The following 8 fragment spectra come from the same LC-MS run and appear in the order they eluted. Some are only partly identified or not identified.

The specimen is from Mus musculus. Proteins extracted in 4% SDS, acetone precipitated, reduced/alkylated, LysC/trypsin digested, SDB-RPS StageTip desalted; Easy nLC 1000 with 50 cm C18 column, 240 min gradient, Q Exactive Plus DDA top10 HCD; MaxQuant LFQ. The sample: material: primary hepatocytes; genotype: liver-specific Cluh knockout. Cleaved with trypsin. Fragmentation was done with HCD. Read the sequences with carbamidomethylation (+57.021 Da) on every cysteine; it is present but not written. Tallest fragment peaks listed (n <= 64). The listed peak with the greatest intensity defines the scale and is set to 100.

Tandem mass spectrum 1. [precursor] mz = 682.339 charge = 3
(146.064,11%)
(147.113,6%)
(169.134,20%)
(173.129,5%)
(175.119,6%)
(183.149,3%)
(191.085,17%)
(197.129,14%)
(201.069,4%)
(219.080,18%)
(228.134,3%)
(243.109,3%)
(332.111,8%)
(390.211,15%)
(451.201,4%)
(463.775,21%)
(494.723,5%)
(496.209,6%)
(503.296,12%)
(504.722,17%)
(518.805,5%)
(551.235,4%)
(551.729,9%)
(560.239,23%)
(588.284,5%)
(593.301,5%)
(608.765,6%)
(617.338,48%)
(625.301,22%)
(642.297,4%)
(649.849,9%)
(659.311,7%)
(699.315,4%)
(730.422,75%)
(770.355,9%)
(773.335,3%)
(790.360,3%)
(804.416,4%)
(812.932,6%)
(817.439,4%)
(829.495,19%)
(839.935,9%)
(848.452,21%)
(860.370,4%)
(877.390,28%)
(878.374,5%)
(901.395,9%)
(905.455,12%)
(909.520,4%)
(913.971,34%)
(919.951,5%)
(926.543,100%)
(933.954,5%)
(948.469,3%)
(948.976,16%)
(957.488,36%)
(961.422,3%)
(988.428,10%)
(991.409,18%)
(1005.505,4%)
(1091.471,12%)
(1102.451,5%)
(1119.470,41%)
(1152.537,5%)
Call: MSMANRGQ[+0.9840]NQPVLNITNR (40%); or MSMAN[+0.9840]RGQNQPVLNITNR (30%); or MSMANRGQN[+0.9840]QPVLNITNR (25%)
Protein match: Carbamoyl-phosphate synthase [ammonia], mitochondrial (Cps1, Q8C196)
Annotated peaks for the first candidate: 175.119 = y1+ | 390.211 = y3+ | 503.296 = y4+ | 617.338 = y5+ | 730.422 = y6+ | 829.495 = y7+ | 926.543 = y8+ | 463.775 = y8++ | 812.932 = y14++ | 848.452 = y15++ | 913.971 = y16++ | 957.488 = y17++ | 219.080 = b2+ | 991.409 = b9+ | 496.209 = b9++ | 1119.470 = b10+ | 560.239 = b10++ | 608.765 = b11++ | 909.520 = y8-NH3+ | 518.805 = y9-H2O++ | 804.416 = y14-NH3++ | 839.935 = y15-NH3++ | 905.455 = y16-NH3++ | 948.976 = y17-NH3++ | 201.069 = b2-H2O+ | 332.111 = b3-H2O+ | 1102.451 = b10-NH3+ | 551.235 = b10-H2O++ | 551.729 = b10-NH3++ | 191.085 = a2+ | 1091.471 = a10+ | 169.134 = int. PV-CO | 197.129 = int. PV | 228.134 = int. LN | 243.109 = int. NQ

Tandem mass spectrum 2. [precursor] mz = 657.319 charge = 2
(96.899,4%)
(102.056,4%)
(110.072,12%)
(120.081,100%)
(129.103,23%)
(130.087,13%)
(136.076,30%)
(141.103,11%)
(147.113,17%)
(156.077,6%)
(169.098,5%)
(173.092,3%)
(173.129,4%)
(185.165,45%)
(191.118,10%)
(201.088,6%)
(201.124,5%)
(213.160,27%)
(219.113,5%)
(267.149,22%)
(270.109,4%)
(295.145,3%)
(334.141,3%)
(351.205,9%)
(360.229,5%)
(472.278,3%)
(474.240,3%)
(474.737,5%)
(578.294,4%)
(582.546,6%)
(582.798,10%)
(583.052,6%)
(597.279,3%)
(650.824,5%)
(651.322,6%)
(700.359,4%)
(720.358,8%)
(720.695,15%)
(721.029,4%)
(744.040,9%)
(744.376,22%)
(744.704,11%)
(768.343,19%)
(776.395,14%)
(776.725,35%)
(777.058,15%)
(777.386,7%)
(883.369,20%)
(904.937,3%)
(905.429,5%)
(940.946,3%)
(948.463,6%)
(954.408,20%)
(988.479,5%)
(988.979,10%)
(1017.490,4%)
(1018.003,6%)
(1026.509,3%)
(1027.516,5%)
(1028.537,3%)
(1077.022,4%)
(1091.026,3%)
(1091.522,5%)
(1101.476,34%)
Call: IVFADGNFW[+31.9898]GR (85%)
PTMs: dioxidation on W9
Backbone bonds with an ion: 5 of 10
Protein match: Ornithine aminotransferase, mitochondrial (Oat, P29758)
Annotated peaks: 597.279 = y4+ | 768.343 = y6+ | 883.369 = y7+ | 954.408 = y8+ | 1101.476 = y9+ | 213.160 = b2+ | 360.229 = b3+ | 185.165 = a2+ | 334.141 = int. FAD | 120.081 = imm(F)

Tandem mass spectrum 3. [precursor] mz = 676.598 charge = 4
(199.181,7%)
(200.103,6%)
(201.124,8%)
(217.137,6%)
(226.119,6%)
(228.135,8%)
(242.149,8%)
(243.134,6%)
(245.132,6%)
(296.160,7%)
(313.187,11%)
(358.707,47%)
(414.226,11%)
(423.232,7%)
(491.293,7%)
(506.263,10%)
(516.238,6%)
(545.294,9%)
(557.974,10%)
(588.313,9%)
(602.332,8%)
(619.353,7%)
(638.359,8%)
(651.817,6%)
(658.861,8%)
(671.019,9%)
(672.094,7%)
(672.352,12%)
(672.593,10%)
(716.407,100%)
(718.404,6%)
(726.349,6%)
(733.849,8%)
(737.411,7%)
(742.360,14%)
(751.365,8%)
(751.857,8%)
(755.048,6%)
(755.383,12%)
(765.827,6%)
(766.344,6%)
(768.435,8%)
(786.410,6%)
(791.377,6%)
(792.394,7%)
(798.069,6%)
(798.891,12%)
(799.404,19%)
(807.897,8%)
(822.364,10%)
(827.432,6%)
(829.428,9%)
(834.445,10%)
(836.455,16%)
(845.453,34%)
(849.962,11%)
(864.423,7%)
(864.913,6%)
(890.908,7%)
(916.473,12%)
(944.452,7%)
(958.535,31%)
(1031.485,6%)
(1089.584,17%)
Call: not identified

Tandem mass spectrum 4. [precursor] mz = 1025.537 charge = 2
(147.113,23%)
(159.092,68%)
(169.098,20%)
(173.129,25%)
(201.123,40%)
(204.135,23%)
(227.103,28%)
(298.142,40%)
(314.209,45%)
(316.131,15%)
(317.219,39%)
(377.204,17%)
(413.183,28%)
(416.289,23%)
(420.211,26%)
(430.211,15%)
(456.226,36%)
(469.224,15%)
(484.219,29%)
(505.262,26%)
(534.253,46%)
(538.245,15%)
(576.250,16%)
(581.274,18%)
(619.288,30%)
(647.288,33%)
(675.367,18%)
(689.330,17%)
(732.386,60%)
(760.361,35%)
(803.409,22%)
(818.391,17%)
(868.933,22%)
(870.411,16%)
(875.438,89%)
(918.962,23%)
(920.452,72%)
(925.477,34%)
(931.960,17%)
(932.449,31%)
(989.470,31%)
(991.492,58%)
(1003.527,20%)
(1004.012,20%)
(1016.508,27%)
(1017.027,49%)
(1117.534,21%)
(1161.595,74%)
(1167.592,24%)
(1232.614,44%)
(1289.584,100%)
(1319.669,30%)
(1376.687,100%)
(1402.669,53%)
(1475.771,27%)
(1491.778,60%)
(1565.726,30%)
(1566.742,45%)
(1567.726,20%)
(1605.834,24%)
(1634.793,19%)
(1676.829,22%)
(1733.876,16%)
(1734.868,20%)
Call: TVLMNPNIASVQTNEVGLK plus a sodium ion in place of a proton (+21.982 Da), site not determined (90%)
Protein match: Carbamoyl-phosphate synthase [ammonia], mitochondrial (Cps1, Q8C196)
Annotated peaks: 147.113 = y1+ | 317.219 = y3+ | 416.289 = y4+ | 505.262 = y9++ | 1167.592 = y11+ | 1491.778 = y14+ | 1605.834 = y15+ | 803.409 = y15++ | 868.933 = y16++ | 925.477 = y17++ | 201.123 = b2+ | 314.209 = b3+ | 1634.793 = b15+ | 1733.876 = b16+ | 173.129 = a2+ | 1017.027 = prec-NH3++ | 456.226 = int. LMNP | 1734.868 = b16+ isotope

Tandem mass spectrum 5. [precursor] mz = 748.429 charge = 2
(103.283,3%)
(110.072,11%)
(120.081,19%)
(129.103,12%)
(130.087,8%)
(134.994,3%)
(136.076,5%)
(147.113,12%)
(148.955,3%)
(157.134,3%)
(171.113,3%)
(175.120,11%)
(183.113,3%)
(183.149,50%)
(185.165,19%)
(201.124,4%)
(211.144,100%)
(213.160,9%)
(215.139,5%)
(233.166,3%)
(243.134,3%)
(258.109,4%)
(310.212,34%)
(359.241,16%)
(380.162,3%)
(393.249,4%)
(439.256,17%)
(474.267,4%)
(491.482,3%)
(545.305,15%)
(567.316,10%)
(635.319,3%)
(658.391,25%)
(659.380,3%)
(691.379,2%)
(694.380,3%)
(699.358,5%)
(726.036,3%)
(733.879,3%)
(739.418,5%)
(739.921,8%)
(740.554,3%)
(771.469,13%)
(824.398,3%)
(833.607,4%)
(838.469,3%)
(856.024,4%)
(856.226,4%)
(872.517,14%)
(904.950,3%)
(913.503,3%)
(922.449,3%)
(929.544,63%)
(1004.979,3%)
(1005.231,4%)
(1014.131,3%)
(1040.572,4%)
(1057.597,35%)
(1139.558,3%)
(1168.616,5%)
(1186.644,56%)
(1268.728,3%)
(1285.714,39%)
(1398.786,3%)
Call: PLVEQGTILADIAR (99%)
PTMs: none
Backbone bonds with an ion: 12 of 13
Annotated peaks: 175.120 = y1+ | 359.241 = y3+ | 474.267 = y4+ | 545.305 = y5+ | 658.391 = y6+ | 771.469 = y7+ | 872.517 = y8+ | 929.544 = y9+ | 1057.597 = y10+ | 1186.644 = y11+ | 1285.714 = y12+ | 1398.786 = y13+ | 211.144 = b2+ | 310.212 = b3+ | 439.256 = b4+ | 567.316 = b5+ | 838.469 = b8+ | 1040.572 = y10-NH3+ | 183.149 = a2+ | 739.418 = prec-H2O++ | 739.921 = prec-NH3++ | 185.165 = int. LV-CO | 213.160 = int. LV | 215.139 = int. TI | 258.109 = int. EQ

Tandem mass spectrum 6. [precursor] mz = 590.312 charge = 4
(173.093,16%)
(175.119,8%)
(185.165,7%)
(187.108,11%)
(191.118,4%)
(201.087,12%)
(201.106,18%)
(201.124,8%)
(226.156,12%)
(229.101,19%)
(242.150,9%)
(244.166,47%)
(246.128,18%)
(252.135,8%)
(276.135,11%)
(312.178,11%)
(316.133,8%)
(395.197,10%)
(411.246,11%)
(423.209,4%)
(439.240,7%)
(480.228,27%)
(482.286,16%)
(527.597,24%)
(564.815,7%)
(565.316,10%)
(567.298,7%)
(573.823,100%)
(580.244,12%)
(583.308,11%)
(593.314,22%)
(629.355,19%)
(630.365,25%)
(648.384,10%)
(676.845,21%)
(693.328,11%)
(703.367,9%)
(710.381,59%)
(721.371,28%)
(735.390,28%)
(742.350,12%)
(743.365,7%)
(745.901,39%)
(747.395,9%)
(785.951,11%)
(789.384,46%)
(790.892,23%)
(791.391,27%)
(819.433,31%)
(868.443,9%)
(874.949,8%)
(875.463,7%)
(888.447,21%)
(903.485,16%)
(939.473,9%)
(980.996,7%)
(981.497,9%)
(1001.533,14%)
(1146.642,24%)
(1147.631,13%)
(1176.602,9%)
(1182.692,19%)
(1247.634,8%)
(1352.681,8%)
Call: GPPPMIQFACLPNLERVGHPK (98%)
PTMs: only the fixed ones
Backbone bonds with an ion: 11 of 20
Protein match: NADH-cytochrome b5 reductase 3 (Cyb5r3, Q9DCN2)
Annotated peaks: 244.166 = y2+ | 191.118 = y3++ | 1146.642 = y10+ | 573.823 = y10++ | 630.365 = y11++ | 710.381 = y12++ | 745.901 = y13++ | 819.433 = y14++ | 735.390 = y19+++ | 252.135 = b3+ | 480.228 = b5+ | 593.314 = b6+ | 721.371 = b7+ | 868.443 = b8+ | 939.473 = b9+ | 226.156 = y2-H2O+ | 564.815 = y10-H2O++ | 565.316 = y10-NH3++ | 874.949 = y15-NH3++ | 703.367 = b7-H2O+ | 980.996 = b18-NH3++ | 201.106 = int. PM-CO | 229.101 = int. PM | 242.150 = int. IQ | 276.135 = int. QF | 423.209 = int. PPPM | 439.240 = int. PPMI | 567.298 = int. PPMIQ | 981.497 = b18-NH3++ isotope

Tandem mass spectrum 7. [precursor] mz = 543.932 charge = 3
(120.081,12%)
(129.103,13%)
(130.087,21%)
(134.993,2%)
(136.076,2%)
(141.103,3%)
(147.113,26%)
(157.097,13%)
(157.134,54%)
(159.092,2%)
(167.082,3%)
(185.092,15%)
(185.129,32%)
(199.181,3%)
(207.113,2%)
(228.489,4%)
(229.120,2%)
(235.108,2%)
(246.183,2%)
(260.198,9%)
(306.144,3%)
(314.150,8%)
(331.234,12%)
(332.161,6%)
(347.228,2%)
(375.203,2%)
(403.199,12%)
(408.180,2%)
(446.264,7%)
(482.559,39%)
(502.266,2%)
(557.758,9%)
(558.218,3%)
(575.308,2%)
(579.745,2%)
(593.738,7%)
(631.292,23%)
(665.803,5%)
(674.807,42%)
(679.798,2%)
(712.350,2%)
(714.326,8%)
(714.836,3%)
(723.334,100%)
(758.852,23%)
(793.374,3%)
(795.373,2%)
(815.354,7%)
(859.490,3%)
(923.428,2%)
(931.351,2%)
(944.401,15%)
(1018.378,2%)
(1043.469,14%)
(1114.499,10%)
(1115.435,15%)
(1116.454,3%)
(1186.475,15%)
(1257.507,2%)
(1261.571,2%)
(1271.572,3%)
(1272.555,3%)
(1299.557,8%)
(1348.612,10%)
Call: IAPSFAVESMEDALK with a sodium ion in place of a proton (+21.982 Da); the site is not settled (90%)
Protein match: Carbamoyl-phosphate synthase [ammonia], mitochondrial (Cps1, Q8C196)
Annotated peaks: 147.113 = y1+ | 260.198 = y2+ | 331.234 = y3+ | 446.264 = y4+ | 815.354 = y7+ | 408.180 = y7++ | 944.401 = y8+ | 1043.469 = y9+ | 1114.499 = y10+ | 557.758 = y10++ | 1261.571 = y11+ | 631.292 = y11++ | 1348.612 = y12+ | 674.807 = y12++ | 723.334 = y13++ | 482.559 = y13+++ | 758.852 = y14++ | 185.129 = b2+ | 1299.557 = b12+ | 129.103 = y1-H2O+ | 130.087 = y1-NH3+ | 665.803 = y12-H2O++ | 714.326 = y13-H2O++ | 157.134 = a2+ | 157.097 = int. PS-CO | 167.082 = int. PS-H2O | 185.092 = int. PS | 207.113 = int. SF-CO | 229.120 = int. VE | 235.108 = int. SF | 306.144 = int. SFA | 314.150 = int. PSF-H2O | 332.161 = int. PSF | 403.199 = int. APSF | 502.266 = int. PSFAV | 120.081 = imm(F)

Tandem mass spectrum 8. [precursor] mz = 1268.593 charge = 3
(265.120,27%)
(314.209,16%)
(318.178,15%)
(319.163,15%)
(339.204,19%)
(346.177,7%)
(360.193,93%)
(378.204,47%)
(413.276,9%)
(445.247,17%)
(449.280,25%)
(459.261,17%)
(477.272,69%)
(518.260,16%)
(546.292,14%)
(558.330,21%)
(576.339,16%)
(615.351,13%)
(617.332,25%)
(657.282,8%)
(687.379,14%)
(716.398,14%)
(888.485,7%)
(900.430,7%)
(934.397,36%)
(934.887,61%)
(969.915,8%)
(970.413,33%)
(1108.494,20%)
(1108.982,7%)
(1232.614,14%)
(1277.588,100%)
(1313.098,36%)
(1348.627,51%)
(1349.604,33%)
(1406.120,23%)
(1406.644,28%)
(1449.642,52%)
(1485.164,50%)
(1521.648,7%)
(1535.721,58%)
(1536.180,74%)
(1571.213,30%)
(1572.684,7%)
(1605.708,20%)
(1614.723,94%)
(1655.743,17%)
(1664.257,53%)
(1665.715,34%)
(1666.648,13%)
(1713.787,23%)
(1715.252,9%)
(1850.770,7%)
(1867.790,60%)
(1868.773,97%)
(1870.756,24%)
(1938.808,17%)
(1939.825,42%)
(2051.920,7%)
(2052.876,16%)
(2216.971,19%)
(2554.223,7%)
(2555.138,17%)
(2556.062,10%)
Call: YTIVVSATASDAAPLQYLAPYSGCSMGEYFRDN[+0.9840]GK (90%)
PTMs: deamidation on N33
Backbone bonds with an ion: 17 of 34
Protein match: ATP synthase F(1) complex subunit alpha, mitochondrial (Atp5f1a, Q03265)
Annotated peaks: 319.163 = y3+ | 900.430 = y7+ | 1868.773 = y16+ | 934.887 = y16++ | 1939.825 = y17+ | 970.413 = y17++ | 2052.876 = y18+ | 1108.494 = y19++ | 1277.588 = y22++ | 1313.098 = y23++ | 1348.627 = y24++ | 1406.120 = y25++ | 1449.642 = y26++ | 1485.164 = y27++ | 1571.213 = y29++ | 1614.723 = y30++ | 1664.257 = y31++ | 1713.787 = y32++ | 265.120 = b2+ | 378.204 = b3+ | 477.272 = b4+ | 576.339 = b5+ | 1850.770 = y16-H2O+ | 1605.708 = y30-H2O++ | 1655.743 = y31-NH3++ | 360.193 = b3-H2O+ | 459.261 = b4-H2O+ | 558.330 = b5-H2O+ | 716.398 = b7-H2O+ | 888.485 = b9-H2O+ | 1232.614 = b13-H2O+ | 449.280 = a4+ | 314.209 = int. TIV | 339.204 = int. PLQ | 413.276 = int. TIVV | 445.247 = int. YLAP | 615.351 = int. PLQYL